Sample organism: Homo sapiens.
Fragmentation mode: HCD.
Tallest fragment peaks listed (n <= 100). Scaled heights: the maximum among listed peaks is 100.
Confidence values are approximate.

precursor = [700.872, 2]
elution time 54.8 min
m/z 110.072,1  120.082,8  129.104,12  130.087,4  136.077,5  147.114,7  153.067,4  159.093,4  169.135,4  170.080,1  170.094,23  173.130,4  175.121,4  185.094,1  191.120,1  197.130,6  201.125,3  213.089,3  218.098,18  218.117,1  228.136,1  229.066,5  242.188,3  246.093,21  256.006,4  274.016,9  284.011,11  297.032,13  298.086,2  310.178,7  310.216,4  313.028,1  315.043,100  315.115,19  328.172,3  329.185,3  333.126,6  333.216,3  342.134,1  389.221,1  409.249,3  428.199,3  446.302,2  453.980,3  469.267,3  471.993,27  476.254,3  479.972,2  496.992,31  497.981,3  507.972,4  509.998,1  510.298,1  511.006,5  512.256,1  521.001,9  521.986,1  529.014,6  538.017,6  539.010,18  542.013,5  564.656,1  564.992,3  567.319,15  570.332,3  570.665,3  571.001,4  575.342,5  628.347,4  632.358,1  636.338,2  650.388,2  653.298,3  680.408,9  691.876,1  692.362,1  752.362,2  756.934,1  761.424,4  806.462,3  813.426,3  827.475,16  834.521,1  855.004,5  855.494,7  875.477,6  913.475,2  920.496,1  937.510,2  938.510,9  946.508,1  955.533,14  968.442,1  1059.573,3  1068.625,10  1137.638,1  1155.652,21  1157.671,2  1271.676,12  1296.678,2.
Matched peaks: y1 +K 147.114 | y2 +Y 310.178 | y3 +V 409.249 | y4 +T 510.298 | y5 +G 567.319 | y6 +L 680.408 | y7 +F 827.475 | y8 +Q 955.533 | y9 +I 1068.625 | y10 +S 1155.652 | b2 +NM 246.093 | b3 +S 333.126 | y1-H2O 129.104 | y1-NH3 130.087 | y8-NH3 938.510 | y8-H2O^2 469.267 | y10-H2O 1137.638 | b2-NH3 229.066 | b3-H2O 315.115 | b4-H2O 428.199 | a2 218.098 | parent-NH3^2 692.362 | int. SIQ 329.185 | int. IQF 389.221 | int. SIQF 476.254 | imm(F) 120.082 | imm(Y) 136.077
Candidate peptides:
1. NMSIQFLGTVYK [high]
Modifications: none; Monoisotopic mass: 1399.7170 Da; Matched intensity: 34%; Protein match: Propionyl-CoA carboxylase alpha chain, mitochondrial (PCCA, P05165); Protein positions: 624-635; Species: Homo sapiens; Observed mass: 1399.729 Da